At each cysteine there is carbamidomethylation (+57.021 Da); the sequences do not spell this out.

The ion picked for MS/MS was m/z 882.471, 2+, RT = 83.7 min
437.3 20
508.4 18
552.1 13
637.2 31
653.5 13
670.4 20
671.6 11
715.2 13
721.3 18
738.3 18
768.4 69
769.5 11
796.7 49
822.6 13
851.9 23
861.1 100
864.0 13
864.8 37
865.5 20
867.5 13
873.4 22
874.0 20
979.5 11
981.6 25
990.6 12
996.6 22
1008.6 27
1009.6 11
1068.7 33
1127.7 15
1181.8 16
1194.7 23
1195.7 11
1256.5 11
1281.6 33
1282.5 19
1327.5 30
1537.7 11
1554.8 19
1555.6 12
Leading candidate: LIINELSNVMEANAAR[+6.0201] [0.99]
PTMs: a heavy SILAC label on R16; Bond coverage: 9 of 15; Stretches of unproven order: I3-E5, N13-R16
Marked peaks:
| m/z | ion |
|---|---|
| 508.4 | y5 |
| 637.2 | y6 |
| 768.4 | y7 |
| 867.5 | y8 |
| 981.6 | y9 |
| 1068.7 | y10 |
| 1181.8 | y11 |
| 1537.7 | y14 |
| 996.6 | b9 |
| 1127.7 | b10 |
| 1256.5 | b11 |
| 1327.5 | b12 |
| 979.5 | b9-NH3 |
| 437.3 | y4 or b4-NH3 |
| 873.4 | precursor-H2O 2+ |
| 769.5 | y7 iso1 |

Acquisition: This sample is of Mus musculus origin. Sample details: strain: TtT/GF; material: cultured cells; silac mix: vehicle (light) and TGFβ (heavy); fraction: fraction 4. enzyme=trypsin. Mass spectrometer: LTQ Orbitrap. Fragment masses are of low resolution, good to about 0.5 m/z.